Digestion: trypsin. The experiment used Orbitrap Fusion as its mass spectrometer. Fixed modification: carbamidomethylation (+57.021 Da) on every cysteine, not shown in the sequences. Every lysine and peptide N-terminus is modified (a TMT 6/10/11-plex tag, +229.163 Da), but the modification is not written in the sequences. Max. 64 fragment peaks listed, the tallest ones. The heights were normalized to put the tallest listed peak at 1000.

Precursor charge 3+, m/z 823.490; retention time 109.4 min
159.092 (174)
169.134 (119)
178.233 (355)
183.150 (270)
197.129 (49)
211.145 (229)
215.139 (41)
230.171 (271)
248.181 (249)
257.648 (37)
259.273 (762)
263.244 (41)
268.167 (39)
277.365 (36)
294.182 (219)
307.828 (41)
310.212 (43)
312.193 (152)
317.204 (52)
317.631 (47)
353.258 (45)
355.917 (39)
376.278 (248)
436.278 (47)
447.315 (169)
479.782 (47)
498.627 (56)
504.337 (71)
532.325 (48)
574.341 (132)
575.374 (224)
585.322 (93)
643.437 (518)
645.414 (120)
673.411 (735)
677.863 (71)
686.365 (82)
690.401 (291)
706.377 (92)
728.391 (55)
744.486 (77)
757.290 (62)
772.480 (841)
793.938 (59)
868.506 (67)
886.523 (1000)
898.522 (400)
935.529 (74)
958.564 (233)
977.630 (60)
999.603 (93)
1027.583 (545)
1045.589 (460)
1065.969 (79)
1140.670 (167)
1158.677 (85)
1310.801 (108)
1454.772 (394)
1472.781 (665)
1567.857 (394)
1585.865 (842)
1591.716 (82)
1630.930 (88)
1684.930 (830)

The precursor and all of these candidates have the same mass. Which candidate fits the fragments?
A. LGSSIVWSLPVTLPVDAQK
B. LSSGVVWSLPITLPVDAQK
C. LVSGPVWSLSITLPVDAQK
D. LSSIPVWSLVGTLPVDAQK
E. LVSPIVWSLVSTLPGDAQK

B, which is LSSGVVWSLPITLPVDAQK.

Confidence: high
Labelled peaks: 159.092 (Imm-W), 169.134 (int PV-CO), 183.150 (int LP-CO), 197.129 (int PV), 211.145 (int LP), 215.139 (int IT), 230.171 (cleaved tag), 294.182 (int PIT-H2O), 310.212 (int LPV), 312.193 (int PIT), 376.278 (y1), 504.337 (y2), 574.341 (b4), 575.374 (y3), 645.414 (a5), 673.411 (b5), 690.401 (y4), 744.486 (a6), 772.480 (b6), 868.506 (y6-H2O), 886.523 (y6), 958.564 (b7), 999.603 (y7), 1027.583 (b8-H2O), 1045.589 (b8), 1140.670 (b9-H2O), 1158.677 (b9), 1310.801 (y10)